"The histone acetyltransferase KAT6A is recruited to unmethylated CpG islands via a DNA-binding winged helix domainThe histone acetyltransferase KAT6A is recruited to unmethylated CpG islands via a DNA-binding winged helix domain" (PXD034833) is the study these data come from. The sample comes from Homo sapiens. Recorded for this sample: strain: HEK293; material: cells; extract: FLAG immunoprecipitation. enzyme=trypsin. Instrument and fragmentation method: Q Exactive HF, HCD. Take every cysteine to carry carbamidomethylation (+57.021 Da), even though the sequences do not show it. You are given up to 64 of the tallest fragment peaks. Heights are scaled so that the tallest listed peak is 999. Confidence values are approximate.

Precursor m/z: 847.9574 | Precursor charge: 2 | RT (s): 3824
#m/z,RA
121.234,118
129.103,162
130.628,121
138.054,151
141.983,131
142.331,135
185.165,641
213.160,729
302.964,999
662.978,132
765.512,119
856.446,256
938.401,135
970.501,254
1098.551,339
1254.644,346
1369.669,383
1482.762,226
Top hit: VLLDGVQNPRAEDLVG (confidence 90%)
Modified residues: none; Chemical formula: C73H123N21O25; Precursor mass error: +0.2 ppm; Cleavages seen: 6 of 15; Protein match: Complement C3 (C3, P01024); Protein positions: 306-321; Protein's organism: Homo sapiens; Peptide ends: one end was not made by the enzyme; Stretches of unproven order: V1-L2, G5-V6, P9-G16
Peak identities: {"185.165": "a(2)", "213.160": "b(2)", "856.446": "y(8)", "970.501": "y(9)", "1098.551": "y(10)", "1254.644": "y(12)", "1369.669": "y(13)", "1482.762": "y(14)"}